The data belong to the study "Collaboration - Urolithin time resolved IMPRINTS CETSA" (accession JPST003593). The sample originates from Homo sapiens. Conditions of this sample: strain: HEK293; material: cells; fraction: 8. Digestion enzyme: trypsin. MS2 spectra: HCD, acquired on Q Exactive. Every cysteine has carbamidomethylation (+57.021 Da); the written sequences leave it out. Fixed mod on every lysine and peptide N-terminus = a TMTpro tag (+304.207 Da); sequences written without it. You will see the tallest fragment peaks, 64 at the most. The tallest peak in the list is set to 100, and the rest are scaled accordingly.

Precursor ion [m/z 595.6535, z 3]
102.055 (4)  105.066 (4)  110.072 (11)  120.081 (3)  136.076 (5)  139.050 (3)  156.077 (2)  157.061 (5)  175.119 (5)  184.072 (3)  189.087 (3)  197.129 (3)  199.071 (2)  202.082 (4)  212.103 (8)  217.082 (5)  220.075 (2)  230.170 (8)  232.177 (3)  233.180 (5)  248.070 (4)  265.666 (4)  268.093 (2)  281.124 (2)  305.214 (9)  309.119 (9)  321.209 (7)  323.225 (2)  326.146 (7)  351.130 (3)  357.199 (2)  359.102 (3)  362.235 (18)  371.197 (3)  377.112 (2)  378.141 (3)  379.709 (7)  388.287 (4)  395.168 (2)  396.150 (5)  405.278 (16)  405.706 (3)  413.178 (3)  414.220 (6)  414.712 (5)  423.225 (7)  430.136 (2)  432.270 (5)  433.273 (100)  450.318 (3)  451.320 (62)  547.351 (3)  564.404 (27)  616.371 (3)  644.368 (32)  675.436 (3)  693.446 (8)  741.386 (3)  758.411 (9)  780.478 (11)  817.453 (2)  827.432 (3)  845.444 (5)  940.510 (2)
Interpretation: GAPNNSCSEIK
Reliability: secure
Chemical formula: C62[13C]14H127N17[15N]4O25S; Calculated mass: 1783.9384 Da; Cleavages seen: 9 of 10; Organism: Homo sapiens; Residues whose order the peaks leave open: P3-N4
Interpreted peaks:
102.055 (4)(immonium E)  105.066 (4)(?)  110.072 (11)(?)  120.081 (3)(?)  136.076 (5)(?)  139.050 (3)(?)  156.077 (2)(?)  157.061 (5)(?)  175.119 (5)(?)  184.072 (3)(int(NS-H2O))  189.087 (3)(int(SE-CO))  197.129 (3)(?)  199.071 (2)(int(SE-H2O))  202.082 (4)(int(NS))  212.103 (8)(int(PN))  217.082 (5)(int(SE))  220.075 (2)(int(SC-CO))  230.170 (8)(?)  232.177 (3)(?)  233.180 (5)(?)  248.070 (4)(int(SC))  265.666 (4)(?)  268.093 (2)(?)  281.124 (2)(?)  305.214 (9)(intact tag)  309.119 (9)(?)  321.209 (7)(?)  323.225 (2)(?)  326.146 (7)(int(PNN))  351.130 (3)(?)  357.199 (2)(?)  359.102 (3)(int(CSE-H2O))  362.235 (18)(b1)  371.197 (3)(?)  377.112 (2)(int(CSE))  378.141 (3)(?)  379.709 (7)(?)  388.287 (4)(?)  395.168 (2)(?)  396.150 (5)(?)  405.278 (16)(a2)  405.706 (3)(?)  413.178 (3)(int(PNNS))  414.220 (6)(?)  414.712 (5)(?)  423.225 (7)(?)  430.136 (2)(?)  432.270 (5)(?)  433.273 (100)(b2)  450.318 (3)(?)  451.320 (62)(y1)  547.351 (3)(?)  564.404 (27)(y2)  616.371 (3)(a4)  644.368 (32)(b4)  675.436 (3)(y3-H2O)  693.446 (8)(y3)  741.386 (3)(b5-NH3)  758.411 (9)(b5)  780.478 (11)(y4)  817.453 (2)(a6)  827.432 (3)(b6-H2O)  845.444 (5)(b6)  940.510 (2)(y5)